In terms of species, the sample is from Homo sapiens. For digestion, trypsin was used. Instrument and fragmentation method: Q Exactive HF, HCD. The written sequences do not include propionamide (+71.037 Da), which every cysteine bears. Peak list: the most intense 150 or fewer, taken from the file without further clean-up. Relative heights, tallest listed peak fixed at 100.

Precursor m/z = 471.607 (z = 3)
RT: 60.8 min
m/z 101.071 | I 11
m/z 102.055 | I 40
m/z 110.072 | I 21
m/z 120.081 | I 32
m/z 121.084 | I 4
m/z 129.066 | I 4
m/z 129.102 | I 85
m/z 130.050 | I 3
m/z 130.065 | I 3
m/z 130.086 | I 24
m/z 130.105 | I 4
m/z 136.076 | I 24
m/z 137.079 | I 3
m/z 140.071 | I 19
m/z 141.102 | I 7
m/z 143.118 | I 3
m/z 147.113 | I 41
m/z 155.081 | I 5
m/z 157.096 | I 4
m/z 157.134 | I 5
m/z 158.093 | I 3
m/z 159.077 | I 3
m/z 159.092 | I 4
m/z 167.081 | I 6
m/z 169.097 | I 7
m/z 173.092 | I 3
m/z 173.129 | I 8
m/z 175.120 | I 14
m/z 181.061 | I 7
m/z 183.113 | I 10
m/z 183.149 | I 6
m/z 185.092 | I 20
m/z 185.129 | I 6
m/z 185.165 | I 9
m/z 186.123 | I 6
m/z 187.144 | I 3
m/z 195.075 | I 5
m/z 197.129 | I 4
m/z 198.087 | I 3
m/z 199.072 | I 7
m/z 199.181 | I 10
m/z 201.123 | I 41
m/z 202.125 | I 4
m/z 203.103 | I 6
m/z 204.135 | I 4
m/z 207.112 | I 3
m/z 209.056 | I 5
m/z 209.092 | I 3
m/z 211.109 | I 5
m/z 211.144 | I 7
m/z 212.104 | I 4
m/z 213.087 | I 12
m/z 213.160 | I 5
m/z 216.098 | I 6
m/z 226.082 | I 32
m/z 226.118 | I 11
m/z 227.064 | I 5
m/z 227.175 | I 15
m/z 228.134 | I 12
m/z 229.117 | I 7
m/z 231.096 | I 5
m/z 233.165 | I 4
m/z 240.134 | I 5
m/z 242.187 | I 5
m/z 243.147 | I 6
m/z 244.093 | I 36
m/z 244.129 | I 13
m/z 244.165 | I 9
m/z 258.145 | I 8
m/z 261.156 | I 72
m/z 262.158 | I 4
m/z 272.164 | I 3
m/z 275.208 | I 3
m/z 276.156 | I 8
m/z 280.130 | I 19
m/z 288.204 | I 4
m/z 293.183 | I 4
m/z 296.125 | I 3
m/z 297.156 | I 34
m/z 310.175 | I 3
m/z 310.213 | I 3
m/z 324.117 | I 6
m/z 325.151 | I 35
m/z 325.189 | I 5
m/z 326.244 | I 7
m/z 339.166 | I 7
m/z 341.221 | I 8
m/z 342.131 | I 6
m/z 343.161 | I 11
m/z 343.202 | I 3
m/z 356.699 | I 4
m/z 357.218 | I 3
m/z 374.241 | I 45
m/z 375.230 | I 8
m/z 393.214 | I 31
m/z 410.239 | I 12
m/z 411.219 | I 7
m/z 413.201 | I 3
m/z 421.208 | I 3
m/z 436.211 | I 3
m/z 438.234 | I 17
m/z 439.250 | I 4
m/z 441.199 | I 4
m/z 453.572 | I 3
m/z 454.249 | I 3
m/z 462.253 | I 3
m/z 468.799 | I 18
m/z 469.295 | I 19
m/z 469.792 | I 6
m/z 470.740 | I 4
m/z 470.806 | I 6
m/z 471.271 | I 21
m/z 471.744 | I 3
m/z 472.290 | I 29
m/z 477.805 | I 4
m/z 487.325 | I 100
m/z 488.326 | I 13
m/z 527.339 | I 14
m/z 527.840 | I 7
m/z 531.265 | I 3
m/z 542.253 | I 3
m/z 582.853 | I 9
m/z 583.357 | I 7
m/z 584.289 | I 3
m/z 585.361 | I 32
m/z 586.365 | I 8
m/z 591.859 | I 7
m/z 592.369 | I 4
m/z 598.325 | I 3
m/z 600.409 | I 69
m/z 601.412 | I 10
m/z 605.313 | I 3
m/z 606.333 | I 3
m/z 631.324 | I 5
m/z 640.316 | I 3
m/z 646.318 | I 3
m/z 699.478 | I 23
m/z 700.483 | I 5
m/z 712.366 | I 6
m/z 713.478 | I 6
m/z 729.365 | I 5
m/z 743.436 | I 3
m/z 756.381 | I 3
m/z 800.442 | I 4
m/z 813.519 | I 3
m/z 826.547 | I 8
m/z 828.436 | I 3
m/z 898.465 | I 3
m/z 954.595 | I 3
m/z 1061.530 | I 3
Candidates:
#1 ETEVQLKPLVEK, 99%
Calculated mass: 1411.7922 Da
Share of listed intensity explained: 25%
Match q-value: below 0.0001
Protein: Janus kinase and microtubule-interacting protein 1 (JAKMIP1, Q96N16)
Protein positions: 324-335
Precursor neutral mass: 1411.799 Da
Stretches of unproven order: E1-T2, L6-K7, P8-L9
Peaks accounted for:
147.113 y1
276.156 y2
375.230 y3
585.361 y5
293.183 y5 2+
826.547 y7
954.595 y8
477.805 y8 2+
527.339 y9 2+
591.859 y10 2+
231.096 b2
828.436 b7
129.102 y1-H2O
130.086 y1-NH3
258.145 y2-H2O
357.218 y3-H2O
468.799 y8-H2O 2+
469.295 y8-NH3 2+
582.853 y10-H2O 2+
213.087 b2-H2O
342.131 b3-H2O
441.199 b4-H2O
454.249 b8-H2O 2+
102.055 a1
203.103 a2
101.071 immonium Q
469.792 y8-NH3 2+ isotope
527.840 y9 2+ isotope
583.357 y10-H2O 2+ isotope
586.365 y5 isotope